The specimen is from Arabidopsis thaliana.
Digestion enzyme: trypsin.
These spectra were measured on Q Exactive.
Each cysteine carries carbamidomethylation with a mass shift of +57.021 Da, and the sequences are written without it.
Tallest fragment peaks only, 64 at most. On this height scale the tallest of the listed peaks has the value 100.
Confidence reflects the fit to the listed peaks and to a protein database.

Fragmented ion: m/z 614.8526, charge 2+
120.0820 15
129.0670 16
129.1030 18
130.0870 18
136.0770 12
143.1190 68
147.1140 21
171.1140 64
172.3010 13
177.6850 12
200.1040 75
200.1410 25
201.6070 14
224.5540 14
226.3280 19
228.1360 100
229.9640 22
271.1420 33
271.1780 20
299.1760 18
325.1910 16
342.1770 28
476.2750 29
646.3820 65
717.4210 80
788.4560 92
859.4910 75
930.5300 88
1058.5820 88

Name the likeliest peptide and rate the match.
  VAGAAAAAGLSLEK 99%

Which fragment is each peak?
- 129.0670: AG internal
- 129.1030: y1-H2O
- 130.0870: y1-NH3
- 143.1190: a2
- 147.1140: y1
- 171.1140: b2
- 200.1040: AGA internal
- 200.1410: a3
- 228.1360: b3
- 271.1420: AGAA internal
- 271.1780: a4
- 299.1760: b4
- 476.2750: y4
- 646.3820: y6
- 717.4210: y7
- 788.4560: y8
- 859.4910: y9
- 930.5300: y10
- 1058.5820: y12

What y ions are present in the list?
y1, y4, y6, y7, y8, y9, y10 and y12.

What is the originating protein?
Glutamate decarboxylase (AT9943_LOCUS11328, A0A7G2ER20), residues 185 to 198; it is shared, with other genes numbering 3.

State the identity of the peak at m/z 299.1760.
m/z 299.1760 is due to b4, that is, the first 4 residues (VAGA), charge 1+.